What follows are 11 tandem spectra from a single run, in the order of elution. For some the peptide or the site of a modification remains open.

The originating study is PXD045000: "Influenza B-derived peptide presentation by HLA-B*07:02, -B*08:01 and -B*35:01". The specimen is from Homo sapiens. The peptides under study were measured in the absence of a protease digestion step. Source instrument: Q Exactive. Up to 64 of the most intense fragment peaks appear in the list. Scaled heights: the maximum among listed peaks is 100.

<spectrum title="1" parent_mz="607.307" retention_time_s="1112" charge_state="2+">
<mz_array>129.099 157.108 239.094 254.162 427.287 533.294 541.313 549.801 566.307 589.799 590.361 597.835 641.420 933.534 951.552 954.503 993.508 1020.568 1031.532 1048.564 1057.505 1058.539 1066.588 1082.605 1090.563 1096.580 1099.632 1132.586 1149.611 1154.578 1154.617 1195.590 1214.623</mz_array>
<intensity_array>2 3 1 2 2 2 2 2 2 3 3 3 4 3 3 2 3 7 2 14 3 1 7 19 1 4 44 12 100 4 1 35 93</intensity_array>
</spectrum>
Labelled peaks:
y9 1057.505
b2 254.162
b8 933.534
b9 1048.564
y9-CH4SO 993.508
b9-NH3 1031.532
a9 1020.568
Ranked matches:
  RPSLVHSRDM(+15.99)	90%
Formula: C49H84N18O16S | Cleavages seen: 4 of 9 | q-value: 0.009

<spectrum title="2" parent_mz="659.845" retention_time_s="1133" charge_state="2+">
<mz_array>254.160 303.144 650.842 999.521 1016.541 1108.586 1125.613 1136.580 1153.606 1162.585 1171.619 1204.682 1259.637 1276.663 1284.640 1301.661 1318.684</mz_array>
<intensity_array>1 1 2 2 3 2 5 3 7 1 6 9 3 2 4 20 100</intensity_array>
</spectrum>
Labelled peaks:
y2 303.144
y9 1162.585
b2 254.160
b8 1016.541
b9 1153.606
b8-NH3 999.521
b9-NH3 1136.580
a9 1125.613
parent-H2O^2 650.842
parent 1318.684
Ranked matches:
  RPRLNQHNHF	90%
Formula: C57H87N23O14 | Cleavages seen: 4 of 9 | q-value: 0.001

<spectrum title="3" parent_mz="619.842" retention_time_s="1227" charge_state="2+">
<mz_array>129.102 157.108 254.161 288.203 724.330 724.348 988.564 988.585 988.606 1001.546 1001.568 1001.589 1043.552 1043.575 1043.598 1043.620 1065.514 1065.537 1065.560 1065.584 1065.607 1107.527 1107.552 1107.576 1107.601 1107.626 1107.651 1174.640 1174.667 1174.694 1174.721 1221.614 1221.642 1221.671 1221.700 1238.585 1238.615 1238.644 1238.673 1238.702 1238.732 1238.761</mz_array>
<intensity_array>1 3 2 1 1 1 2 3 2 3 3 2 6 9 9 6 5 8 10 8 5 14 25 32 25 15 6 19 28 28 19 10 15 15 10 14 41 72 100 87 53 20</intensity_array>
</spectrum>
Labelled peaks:
y2 288.203
b2 254.161
b6 724.348
b9 1107.576
y9-NH3 1065.560
parent 1238.673
Ranked matches:
  RPM(+15.99)PPEARRL	90%
Formula: C52H91N19O14S | Cleavages seen: 4 of 9 | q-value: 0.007

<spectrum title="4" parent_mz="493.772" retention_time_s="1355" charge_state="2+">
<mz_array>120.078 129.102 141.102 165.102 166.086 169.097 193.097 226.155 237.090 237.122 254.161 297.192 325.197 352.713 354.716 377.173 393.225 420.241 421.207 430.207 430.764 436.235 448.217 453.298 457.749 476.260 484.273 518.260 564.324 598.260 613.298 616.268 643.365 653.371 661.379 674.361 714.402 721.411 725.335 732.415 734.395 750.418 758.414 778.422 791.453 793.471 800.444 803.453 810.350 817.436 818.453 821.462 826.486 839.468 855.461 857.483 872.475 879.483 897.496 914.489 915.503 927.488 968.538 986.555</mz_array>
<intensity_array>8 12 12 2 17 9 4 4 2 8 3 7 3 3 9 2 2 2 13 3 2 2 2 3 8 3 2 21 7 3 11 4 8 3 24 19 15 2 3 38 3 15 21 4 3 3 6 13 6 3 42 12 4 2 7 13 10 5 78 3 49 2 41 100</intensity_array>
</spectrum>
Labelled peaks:
y1 166.086
y2 237.122
y7 818.453
y8 915.503
b2 169.097
b3 297.192
b6 653.371
b7 750.418
b8 821.462
y7-H2O 800.444
y8-H2O 897.496
b5-H2O 564.324
b7-H2O 732.415
b8-H2O 803.453
a2 141.102
a8 793.471
int. PK 226.155
Ranked matches:
  APKREAPAF	99%
Formula: C45H71N13O12 | Cleavages seen: 6 of 8 | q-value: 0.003

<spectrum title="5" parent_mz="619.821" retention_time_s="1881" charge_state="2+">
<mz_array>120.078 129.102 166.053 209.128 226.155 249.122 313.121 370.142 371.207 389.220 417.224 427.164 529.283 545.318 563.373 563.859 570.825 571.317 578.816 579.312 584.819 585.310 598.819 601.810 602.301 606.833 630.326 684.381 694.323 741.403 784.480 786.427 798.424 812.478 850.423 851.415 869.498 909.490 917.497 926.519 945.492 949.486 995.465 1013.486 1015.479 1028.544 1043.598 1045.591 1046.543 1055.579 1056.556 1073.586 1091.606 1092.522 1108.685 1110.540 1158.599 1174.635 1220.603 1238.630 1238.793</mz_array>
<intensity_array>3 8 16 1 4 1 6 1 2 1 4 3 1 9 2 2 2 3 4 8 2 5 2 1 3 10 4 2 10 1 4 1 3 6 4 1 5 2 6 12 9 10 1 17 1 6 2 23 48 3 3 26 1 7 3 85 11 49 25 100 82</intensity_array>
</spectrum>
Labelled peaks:
y1 166.053
y2 313.121
y3 370.142
y4 427.164
y7 694.323
y8 850.423
y9 1013.486
y10 1110.540
b2 226.155
b3 389.220
b4 545.318
b7 812.478
b8 869.498
b9 926.519
b10 1073.586
y2-CH4SO 249.122
y7-CH4SO 630.326
y8-CH4SO 786.427
y9-CH4SO 949.486
y10-CH4SO 1046.543
b2-NH3 209.128
b3-H2O 371.207
b9-NH3 909.490
b10-H2O 1055.579
b10-NH3 1056.556
a7 784.480
a10 1045.591
parent 1238.630
int. PYR 417.224
int. PYRPGI 684.381
F immonium 120.078
Ranked matches:
  KPYRPGIGGFM(+15.99)	99%
Formula: C57H87N15O14S | Cleavages seen: 8 of 10 | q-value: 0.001

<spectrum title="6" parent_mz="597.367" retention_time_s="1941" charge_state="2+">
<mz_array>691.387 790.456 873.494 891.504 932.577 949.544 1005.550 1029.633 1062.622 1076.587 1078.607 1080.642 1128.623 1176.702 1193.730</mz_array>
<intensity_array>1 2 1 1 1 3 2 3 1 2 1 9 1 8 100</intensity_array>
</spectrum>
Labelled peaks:
b8 949.544
b9 1062.622
y8-NH3 932.577
y9-NH3 1029.633
parent 1193.730
Ranked matches:
  FPVGRVHRLL	60%

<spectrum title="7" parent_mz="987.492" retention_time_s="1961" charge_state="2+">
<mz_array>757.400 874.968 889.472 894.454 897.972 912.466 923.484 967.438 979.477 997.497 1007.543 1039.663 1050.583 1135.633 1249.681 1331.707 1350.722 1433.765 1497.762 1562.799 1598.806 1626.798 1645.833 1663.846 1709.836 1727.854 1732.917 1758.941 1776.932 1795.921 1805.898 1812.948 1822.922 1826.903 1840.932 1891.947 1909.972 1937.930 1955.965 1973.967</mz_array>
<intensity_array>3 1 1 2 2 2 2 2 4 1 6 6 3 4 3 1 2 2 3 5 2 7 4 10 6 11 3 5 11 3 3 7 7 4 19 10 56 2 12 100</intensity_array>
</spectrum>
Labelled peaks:
y8 967.438
y15 1826.903
b6 757.400
b7 894.454
b8 1007.543
b9 1135.633
b10 1249.681
b11 1350.722
b12 1497.762
b13 1626.798
b14 1727.854
b15 1840.932
b12-CH4SO 1433.765
b13-CH4SO 1562.799
b14-CH4SO 1663.846
b14-H2O 1709.836
b15-CH4SO 1776.932
b15-H2O 1822.922
b15-NH3^2 912.466
a13 1598.806
a15 1812.948
parent 1973.967
Ranked matches:
  FPENLRHLKNTM(+15.99)ETID	99%
Formula: C85H136N24O28S | Cleavages seen: 11 of 15 | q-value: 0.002

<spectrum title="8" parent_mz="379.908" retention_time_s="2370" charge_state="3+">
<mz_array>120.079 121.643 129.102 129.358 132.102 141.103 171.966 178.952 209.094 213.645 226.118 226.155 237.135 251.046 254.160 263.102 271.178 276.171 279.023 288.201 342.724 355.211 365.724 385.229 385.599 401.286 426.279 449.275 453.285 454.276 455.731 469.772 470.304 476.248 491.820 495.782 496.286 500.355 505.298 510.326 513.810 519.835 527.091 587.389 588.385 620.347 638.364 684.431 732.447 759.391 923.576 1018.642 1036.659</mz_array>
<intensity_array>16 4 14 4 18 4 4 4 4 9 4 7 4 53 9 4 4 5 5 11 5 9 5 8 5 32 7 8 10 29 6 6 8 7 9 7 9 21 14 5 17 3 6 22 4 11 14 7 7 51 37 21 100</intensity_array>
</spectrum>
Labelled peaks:
y1 132.102
y2 288.201
y3 401.286
y4 500.355
y5 587.389
y6 684.431
y6^2 342.724
y8^2 470.304
y9 1036.659
b3 355.211
b4 454.276
b5^2 276.171
b6 638.364
y2-NH3 271.178
y9-H2O 1018.642
y9-NH3^2 510.326
b6-H2O 620.347
a4 426.279
int. PR 254.160
Ranked matches:
  TPRVPSVIRI	99%
Formula: C51H92N16O13 | Cleavages seen: 9 of 9 | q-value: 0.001

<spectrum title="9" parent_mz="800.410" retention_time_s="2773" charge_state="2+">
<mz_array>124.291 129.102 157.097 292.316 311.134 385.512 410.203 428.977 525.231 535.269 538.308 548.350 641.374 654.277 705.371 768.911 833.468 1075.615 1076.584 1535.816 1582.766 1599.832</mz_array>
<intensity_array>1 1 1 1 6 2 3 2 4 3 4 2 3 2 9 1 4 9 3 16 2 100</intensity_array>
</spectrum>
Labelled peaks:
y4 535.269
y6 705.371
y7 833.468
y9^2 538.308
b3 311.134
b4 410.203
b5 525.231
b6 654.277
y6-CH4SO 641.374
Ranked matches:
  (-17.03)-QAQVDELKGIM(+15.99)VRN	99%
Formula: C67H114N20O23S | Cleavages seen: 7 of 13 | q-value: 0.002

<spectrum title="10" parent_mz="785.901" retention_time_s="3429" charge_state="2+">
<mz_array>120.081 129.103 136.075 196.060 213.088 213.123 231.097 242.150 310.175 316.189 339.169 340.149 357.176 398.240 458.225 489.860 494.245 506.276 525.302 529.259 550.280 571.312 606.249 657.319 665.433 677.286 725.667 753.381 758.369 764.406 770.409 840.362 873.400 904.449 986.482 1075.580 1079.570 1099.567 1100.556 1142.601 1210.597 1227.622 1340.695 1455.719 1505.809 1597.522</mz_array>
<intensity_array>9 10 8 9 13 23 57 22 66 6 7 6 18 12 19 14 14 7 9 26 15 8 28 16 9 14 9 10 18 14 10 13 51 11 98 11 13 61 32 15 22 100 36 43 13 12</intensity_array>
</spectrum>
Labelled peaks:
y2 231.097
b4 458.225
b5 529.259
b6 657.319
b7 758.369
b8 873.400
b9 986.482
b10 1099.567
b10^2 550.280
b11 1227.622
b12 1340.695
b13 1455.719
y2-H2O 213.088
b11-NH3 1210.597
int. LQ 242.150
int. QID 357.176
Ranked matches:
  KDDVAQTDLLQIDP	99%
Formula: C67H111N17O26 | Cleavages seen: 10 of 13 | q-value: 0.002

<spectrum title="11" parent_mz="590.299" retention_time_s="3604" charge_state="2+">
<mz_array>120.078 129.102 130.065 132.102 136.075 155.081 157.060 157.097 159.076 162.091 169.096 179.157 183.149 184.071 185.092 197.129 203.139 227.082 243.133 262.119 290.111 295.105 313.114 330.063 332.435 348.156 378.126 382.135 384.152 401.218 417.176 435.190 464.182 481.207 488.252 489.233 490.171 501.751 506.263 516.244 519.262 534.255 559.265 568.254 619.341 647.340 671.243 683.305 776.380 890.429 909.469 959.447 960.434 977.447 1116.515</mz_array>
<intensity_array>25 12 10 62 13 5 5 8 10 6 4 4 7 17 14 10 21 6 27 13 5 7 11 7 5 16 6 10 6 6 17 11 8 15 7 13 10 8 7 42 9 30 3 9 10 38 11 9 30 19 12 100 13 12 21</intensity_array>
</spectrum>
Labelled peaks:
y1 132.102
y2 203.139
b2 185.092
b3 348.156
b4 435.190
b5 534.255
b6 647.340
b7 776.380
b8 890.429
b9 977.447
b4-H2O 417.176
b5-H2O 516.244
b9-H2O 959.447
b9-NH3 960.434
a2 157.097
a5 506.263
a6 619.341
int. SA 159.076
int. IE 243.133
Y immonium 136.075
Ranked matches:
  SPYSVIENSAL	99%
Formula: C52H82N12O19 | Cleavages seen: 9 of 10 | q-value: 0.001